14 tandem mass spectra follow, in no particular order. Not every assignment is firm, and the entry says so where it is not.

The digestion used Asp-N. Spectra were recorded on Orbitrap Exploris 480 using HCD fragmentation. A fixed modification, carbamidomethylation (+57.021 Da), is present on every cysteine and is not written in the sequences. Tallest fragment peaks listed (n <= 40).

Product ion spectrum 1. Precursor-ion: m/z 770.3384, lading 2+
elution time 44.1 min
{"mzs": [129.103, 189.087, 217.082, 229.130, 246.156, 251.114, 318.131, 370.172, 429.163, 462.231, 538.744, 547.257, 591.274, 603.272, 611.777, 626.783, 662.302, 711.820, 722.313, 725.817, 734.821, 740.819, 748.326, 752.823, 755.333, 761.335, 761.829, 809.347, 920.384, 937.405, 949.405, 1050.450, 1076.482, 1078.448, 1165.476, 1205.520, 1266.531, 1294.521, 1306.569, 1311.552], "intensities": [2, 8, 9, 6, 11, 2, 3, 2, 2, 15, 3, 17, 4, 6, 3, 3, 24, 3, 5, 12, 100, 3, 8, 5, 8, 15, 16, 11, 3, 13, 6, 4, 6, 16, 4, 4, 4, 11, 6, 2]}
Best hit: SETERQSMESERA - 99%
Theoretical neutral mass: 1538.6631 Da | Error: -0.6 ppm | Matched intensity: 64%
Ions assigned:
* 662.302 = y11 2+
* 547.257 = y9 2+
* 761.829 = p-NH3 2+
* 1078.448 = b9
* 761.335 = p-H2O 2+
* 462.231 = y4
* 937.405 = y8
* 725.817 = b12 2+
* 246.156 = y2
* 1294.521 = b11
* 809.347 = y7
* 217.082 = b2
* 189.087 = a2
* 949.405 = b8
* 229.130 = y2-NH3
* 603.272 = b5
* 1076.482 = y9-NH3
* 1306.569 = y11-NH3
* 722.313 = y6
* 1165.476 = b10
* 1050.450 = a9
* 591.274 = y5
* 1266.531 = a11
* 1205.520 = y10-NH3
* 920.384 = y8-NH3
* 538.744 = y9-NH3 2+
* 318.131 = b3
* 611.777 = y10 2+
* 429.163 = b4-H2O

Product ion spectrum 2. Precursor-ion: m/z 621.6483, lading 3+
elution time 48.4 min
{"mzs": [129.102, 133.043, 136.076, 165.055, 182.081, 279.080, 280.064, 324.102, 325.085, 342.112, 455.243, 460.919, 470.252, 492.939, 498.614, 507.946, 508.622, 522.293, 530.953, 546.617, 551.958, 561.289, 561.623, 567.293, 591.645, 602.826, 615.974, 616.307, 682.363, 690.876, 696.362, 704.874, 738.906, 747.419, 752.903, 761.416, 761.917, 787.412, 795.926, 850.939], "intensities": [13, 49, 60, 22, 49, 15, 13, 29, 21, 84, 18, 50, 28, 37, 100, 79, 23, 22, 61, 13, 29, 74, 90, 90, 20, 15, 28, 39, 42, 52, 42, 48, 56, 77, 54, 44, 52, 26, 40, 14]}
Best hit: GNFRGRRYKCLICY - 60%; another sequence or form - 40%
Ions assigned:
* 342.112 = y2
* 136.076 = Y immonium
* 752.903 = b12-NH3 2+
* 761.917 = b12 2+ M+1
* 133.043 = C(cam) immonium
* 182.081 = y1
* 704.874 = b11 2+
* 761.416 = b12 2+
* 696.362 = b11-NH3 2+
* 616.307 = p-NH3 3+ M+1
* 324.102 = y2-H2O
* 615.974 = p-NH3 3+

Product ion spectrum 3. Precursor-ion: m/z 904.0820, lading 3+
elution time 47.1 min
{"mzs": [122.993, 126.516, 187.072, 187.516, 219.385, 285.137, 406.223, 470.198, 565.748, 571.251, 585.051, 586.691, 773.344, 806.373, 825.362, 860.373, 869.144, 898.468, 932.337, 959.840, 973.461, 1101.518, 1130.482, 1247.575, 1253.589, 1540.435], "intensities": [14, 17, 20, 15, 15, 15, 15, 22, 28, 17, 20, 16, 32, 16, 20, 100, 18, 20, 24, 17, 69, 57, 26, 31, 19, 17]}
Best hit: DATAEGHPAGPGSVSSSTGAISTTTGHQE - 90%
Theoretical neutral mass: 2709.2114 Da | Error: +4.7 ppm | Matched intensity: 62%
Ions assigned:
* 860.373 = y8
* 973.461 = y9
* 1101.518 = y11
* 773.344 = y7
* 1247.575 = b14
* 565.748 = b13-H2O 2+
* 1130.482 = b13-H2O
* 470.198 = y4
* 187.072 = b2
* 1253.589 = y27-H2O 2+
* 571.251 = y5

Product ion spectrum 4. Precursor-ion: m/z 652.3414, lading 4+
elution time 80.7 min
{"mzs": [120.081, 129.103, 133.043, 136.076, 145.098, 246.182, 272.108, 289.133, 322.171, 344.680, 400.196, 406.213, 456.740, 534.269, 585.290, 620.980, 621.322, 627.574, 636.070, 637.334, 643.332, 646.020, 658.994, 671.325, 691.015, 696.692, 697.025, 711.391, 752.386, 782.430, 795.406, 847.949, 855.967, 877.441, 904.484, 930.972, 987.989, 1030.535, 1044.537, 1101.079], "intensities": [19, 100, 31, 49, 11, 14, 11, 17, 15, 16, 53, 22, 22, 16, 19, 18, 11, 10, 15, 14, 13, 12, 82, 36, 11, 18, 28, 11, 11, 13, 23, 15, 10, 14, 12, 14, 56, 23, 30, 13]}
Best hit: DRVYHQLMGHRPQLENLLCKV - 99%
Theoretical neutral mass: 2605.3370 Da | Error: -0.2 ppm | Matched intensity: 63%
Ions assigned:
* 658.994 = b16 3+
* 987.989 = b16 2+
* 400.196 = b6 2+
* 136.076 = Y immonium
* 671.325 = b5
* 133.043 = C(cam) immonium
* 1044.537 = b17 2+
* 697.025 = b17 3+ M+1
* 406.213 = y3
* 456.740 = b7 2+
* 620.980 = b15 3+
* 696.692 = b17 3+
* 289.133 = int CK
* 534.269 = b4
* 847.949 = y14 2+
* 246.182 = y2
* 930.972 = b15 2+
* 643.332 = a5
* 782.430 = y13 2+
* 1101.079 = b18 2+
* 904.484 = y15 2+
* 646.020 = y16 3+

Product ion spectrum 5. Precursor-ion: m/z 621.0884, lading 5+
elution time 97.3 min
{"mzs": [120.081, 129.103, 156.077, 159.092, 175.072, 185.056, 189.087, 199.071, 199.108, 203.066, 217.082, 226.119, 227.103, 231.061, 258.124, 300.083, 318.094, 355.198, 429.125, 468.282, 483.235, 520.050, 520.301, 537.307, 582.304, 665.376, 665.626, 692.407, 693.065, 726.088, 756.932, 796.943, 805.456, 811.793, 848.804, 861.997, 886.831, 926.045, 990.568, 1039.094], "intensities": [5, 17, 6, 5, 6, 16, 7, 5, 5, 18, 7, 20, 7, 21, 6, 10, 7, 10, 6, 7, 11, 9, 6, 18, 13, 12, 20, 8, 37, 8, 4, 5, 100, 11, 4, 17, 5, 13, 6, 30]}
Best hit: DSLCNKLCTFTITQKEFMNQHWYH - 60%; another sequence or form - 40%
Ions assigned:
* 203.066 = b2
* 185.056 = b2-H2O
* 156.077 = y1
* 175.072 = a2
* 159.092 = W immonium
* 120.081 = F immonium

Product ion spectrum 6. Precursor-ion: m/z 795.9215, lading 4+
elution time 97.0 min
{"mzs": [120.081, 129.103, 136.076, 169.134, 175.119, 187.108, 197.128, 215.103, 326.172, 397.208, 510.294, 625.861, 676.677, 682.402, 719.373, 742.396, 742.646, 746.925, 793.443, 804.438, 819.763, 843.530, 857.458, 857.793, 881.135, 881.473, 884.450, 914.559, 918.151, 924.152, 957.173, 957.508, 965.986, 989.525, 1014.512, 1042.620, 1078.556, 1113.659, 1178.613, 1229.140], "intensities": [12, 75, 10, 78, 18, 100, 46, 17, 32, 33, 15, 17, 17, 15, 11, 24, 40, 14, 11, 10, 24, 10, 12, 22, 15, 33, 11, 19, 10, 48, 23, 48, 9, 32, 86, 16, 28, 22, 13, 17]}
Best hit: DVPVEALTTVKPYCN(deam)EIHAQAQLWLKR - 99%
Theoretical neutral mass: 3179.6438 Da | Error: +4.1 ppm | Matched intensity: 89%
Ions assigned:
* 187.108 = a2
* 1014.512 = y16 2+
* 169.134 = int VP-CO
* 924.152 = y23 3+
* 957.508 = y24 3+ M+1
* 197.128 = int VP
* 742.646 = y25 4+ M+1
* 881.473 = y22 3+ M+1
* 397.208 = int PVEA
* 989.525 = y25 3+
* 326.172 = int PVE
* 1078.556 = y17 2+
* 819.763 = y20 3+
* 742.396 = y25 4+
* 957.173 = y24 3+
* 1113.659 = y9
* 857.793 = y21 3+ M+1
* 914.559 = y7
* 175.119 = y1
* 625.861 = b12 2+
* 1229.140 = y20 2+
* 676.677 = y16 3+
* 215.103 = b2
* 1042.620 = y8
* 682.402 = y11 2+
* 510.294 = int PVEAL
* 881.135 = y22 3+
* 746.925 = y12 2+
* 1178.613 = y19 2+
* 857.458 = y21 3+
* 884.450 = y14 2+
* 719.373 = y17 3+
* 136.076 = Y immonium
* 804.438 = y13 2+
* 965.986 = b17 2+

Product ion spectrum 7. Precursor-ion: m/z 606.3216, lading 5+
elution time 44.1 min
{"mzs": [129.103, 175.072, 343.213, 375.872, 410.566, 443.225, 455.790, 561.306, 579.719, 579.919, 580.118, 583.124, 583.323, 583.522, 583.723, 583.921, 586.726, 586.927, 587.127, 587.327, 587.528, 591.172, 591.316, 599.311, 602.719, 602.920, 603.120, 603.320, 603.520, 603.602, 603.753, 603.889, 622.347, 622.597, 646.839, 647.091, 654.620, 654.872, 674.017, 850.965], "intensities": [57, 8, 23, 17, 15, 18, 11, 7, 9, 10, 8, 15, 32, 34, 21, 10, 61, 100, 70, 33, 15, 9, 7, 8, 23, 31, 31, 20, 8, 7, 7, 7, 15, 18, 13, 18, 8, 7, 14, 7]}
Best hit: not identified

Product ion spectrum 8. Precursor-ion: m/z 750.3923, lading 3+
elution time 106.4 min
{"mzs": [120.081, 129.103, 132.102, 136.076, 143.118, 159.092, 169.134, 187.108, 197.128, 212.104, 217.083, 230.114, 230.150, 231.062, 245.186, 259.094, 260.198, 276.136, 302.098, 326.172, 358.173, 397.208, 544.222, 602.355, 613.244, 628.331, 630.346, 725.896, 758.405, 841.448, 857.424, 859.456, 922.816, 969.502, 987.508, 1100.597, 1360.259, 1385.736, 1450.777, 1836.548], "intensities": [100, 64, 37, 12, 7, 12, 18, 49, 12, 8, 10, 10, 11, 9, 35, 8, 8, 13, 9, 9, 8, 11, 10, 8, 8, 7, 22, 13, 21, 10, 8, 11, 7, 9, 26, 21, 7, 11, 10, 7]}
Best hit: TKVDSVQTQLNGLEESFQLL - 90%
Theoretical neutral mass: 2248.1587 Da | Error: -1.6 ppm | Matched intensity: 62%
Ions assigned:
* 120.081 = F immonium
* 187.108 = int SV
* 132.102 = y1
* 245.186 = y2
* 987.508 = b9
* 630.346 = b6
* 758.405 = b7
* 1100.597 = b10
* 276.136 = int FQ
* 230.150 = b2
* 859.456 = b8
* 230.114 = int QT
* 217.083 = int ES
* 841.448 = b8-H2O
* 969.502 = b9-H2O
* 358.173 = int QTQ
* 212.104 = int QT-H2O
* 602.355 = a6
* 259.094 = int EE

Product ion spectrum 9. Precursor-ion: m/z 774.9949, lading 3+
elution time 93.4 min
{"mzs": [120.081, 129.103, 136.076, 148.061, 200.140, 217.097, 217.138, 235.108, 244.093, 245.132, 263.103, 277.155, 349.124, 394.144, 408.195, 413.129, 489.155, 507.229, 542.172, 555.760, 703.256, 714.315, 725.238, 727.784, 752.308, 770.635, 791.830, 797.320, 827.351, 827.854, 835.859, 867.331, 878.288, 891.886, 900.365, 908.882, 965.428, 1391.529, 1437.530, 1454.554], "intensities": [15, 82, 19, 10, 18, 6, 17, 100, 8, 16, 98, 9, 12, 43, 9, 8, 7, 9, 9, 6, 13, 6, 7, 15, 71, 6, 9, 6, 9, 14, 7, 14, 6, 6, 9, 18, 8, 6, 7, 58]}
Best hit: DFMLYAKPCCAVDPIENEE plus a sodium ion in place of a proton (+21.982 Da), site not determined - 90%
Ions assigned:
* 235.108 = a2
* 263.103 = b2
* 752.308 = y6
* 1454.554 = y12
* 394.144 = b3
* 136.076 = Y immonium
* 200.140 = int AK
* 908.882 = y15 2+
* 217.138 = int ML-CO
* 245.132 = int ML
* 120.081 = F immonium
* 827.854 = y14 2+ M+1
* 867.331 = y7
* 703.256 = int PCCAVD
* 148.061 = y1
* 507.229 = b4
* 408.195 = int MLY
* 900.365 = y15-NH3 2+
* 542.172 = y4
* 791.830 = y13 2+
* 277.155 = int LY
* 827.351 = y14 2+
* 413.129 = y3
* 965.428 = y16 2+
* 244.093 = int EN
* 1437.530 = y12-NH3

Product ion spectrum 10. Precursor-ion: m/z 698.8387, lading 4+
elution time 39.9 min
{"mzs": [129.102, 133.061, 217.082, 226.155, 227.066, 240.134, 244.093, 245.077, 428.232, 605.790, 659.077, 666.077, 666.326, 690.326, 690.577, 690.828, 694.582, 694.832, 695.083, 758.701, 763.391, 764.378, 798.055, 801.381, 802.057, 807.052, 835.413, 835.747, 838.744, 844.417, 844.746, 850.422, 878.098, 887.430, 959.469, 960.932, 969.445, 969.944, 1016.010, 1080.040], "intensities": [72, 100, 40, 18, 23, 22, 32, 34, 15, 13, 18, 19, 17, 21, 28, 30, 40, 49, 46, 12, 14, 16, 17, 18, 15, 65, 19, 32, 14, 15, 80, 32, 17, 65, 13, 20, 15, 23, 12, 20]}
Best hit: DEEKPKKSSLCRTVEGCREELQN - 90%
Theoretical neutral mass: 2791.3229 Da | Error: +1.0 ppm | Matched intensity: 58%
Ions assigned:
* 133.061 = y1
* 844.746 = b21 3+
* 887.430 = b22 3+
* 807.052 = b20 3+
* 694.832 = p-NH3 4+ M+1
* 695.083 = p-NH3 4+ M+2
* 694.582 = p-NH3 4+
* 217.082 = a2
* 245.077 = b2
* 244.093 = y2-NH3
* 227.066 = b2-H2O
* 969.944 = y16 2+ M+1
* 960.932 = y16-NH3 2+
* 226.155 = int KP
* 764.378 = y19 3+
* 969.445 = y16 2+
* 428.232 = b7 2+

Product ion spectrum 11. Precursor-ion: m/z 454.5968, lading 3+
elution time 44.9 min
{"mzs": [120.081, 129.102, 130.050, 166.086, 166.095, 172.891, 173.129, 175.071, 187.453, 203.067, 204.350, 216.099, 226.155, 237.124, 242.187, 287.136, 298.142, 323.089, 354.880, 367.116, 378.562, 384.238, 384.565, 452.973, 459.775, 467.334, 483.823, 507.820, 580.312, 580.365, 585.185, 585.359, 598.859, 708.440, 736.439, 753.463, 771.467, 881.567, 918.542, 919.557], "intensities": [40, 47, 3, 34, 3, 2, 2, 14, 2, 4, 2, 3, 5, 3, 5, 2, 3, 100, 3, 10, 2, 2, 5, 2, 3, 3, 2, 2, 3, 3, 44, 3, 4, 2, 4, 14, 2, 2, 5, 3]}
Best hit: DSLKPKLKSQAF - 90%
Theoretical neutral mass: 1360.7715 Da | Error: -2.1 ppm | Matched intensity: 31%
Ions assigned:
* 120.081 = F immonium
* 166.086 = y1
* 175.071 = a2
* 918.542 = y8
* 203.067 = b2
* 598.859 = b11 2+
* 298.142 = b3-H2O
* 237.124 = y2
* 459.775 = y8 2+
* 580.365 = y10 2+
* 580.312 = y5
* 467.334 = int LKPK
* 287.136 = int SQA

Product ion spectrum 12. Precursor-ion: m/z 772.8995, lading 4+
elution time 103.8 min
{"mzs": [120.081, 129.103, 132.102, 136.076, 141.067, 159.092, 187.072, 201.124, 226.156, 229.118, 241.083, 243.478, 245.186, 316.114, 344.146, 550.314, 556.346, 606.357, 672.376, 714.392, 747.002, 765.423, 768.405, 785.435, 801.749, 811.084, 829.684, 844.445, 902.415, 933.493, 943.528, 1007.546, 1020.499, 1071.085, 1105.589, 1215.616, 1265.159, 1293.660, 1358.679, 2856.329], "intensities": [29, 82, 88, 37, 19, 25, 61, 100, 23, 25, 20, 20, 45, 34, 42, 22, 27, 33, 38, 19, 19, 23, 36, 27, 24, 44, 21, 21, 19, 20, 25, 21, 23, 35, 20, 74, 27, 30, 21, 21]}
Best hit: KTLNVGKEDLLMWSIRQQCEVGEELI - 90%
Theoretical neutral mass: 3087.5733 Da | Error: -1.4 ppm | Matched intensity: 35%
Ions assigned:
* 132.102 = y1
* 1215.616 = b20 2+
* 245.186 = y2
* 768.405 = p-H2O 4+
* 1071.085 = b18 2+
* 316.114 = int GEE
* 606.357 = b11 2+
* 1293.660 = b22 2+
* 1265.159 = b21 2+
* 556.346 = b5
* 159.092 = W immonium
* 714.392 = b18 3+

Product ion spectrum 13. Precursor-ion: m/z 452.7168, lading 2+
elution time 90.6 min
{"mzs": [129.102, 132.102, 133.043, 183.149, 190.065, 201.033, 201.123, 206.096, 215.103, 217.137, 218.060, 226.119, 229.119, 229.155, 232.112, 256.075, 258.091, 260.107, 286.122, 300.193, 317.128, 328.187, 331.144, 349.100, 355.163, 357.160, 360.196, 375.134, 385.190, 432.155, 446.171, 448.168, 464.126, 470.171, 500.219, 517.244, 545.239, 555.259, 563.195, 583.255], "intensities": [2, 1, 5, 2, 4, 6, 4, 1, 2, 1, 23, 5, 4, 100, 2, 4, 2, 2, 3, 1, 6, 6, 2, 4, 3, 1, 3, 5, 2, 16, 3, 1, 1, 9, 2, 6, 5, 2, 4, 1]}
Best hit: GCVDIMPL - 99%
Theoretical neutral mass: 903.4194 Da | Error: -0.4 ppm | Matched intensity: 76%
Ions assigned:
* 229.155 = y2
* 218.060 = b2
* 432.155 = b4
* 517.244 = a5
* 328.187 = int VDI
* 317.128 = b3
* 375.134 = int CVD
* 545.239 = b5
* 133.043 = C(cam) immonium
* 190.065 = a2
* 201.123 = int DI-CO
* 229.119 = int DI
* 360.196 = y3
* 260.107 = int CV
* 232.112 = int CV-CO
* 215.103 = int VD
* 132.102 = y1

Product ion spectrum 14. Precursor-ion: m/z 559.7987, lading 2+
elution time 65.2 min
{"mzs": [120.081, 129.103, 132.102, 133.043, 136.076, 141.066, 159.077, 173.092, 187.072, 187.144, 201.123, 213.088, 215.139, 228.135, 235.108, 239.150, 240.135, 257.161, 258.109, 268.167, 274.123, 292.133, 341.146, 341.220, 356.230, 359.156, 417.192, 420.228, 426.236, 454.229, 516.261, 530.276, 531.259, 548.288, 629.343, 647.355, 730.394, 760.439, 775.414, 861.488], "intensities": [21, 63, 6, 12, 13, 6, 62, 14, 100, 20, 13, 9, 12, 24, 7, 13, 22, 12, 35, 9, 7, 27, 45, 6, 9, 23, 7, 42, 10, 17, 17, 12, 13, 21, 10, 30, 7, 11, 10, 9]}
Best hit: DAATIVQKCL - 99%
Theoretical neutral mass: 1117.5801 Da | Error: +2.4 ppm | Matched intensity: 74%
Ions assigned:
* 187.072 = b2
* 159.077 = a2
* 341.146 = b4-H2O
* 420.228 = y3
* 258.109 = b3
* 647.355 = y5
* 292.133 = y2
* 228.135 = int VQ
* 359.156 = b4
* 548.288 = y4
* 187.144 = int TI-CO
* 516.261 = int VQKC
* 454.229 = b5-H2O
* 173.092 = int AT
* 531.259 = y4-NH3
* 133.043 = C(cam) immonium
* 257.161 = int QK
* 530.276 = y4-H2O
* 215.139 = int TI
* 760.439 = y6
* 861.488 = y7
* 356.230 = int VQK
* 274.123 = y2-H2O
* 417.192 = int QKC
* 132.102 = y1
* 341.220 = int IVQ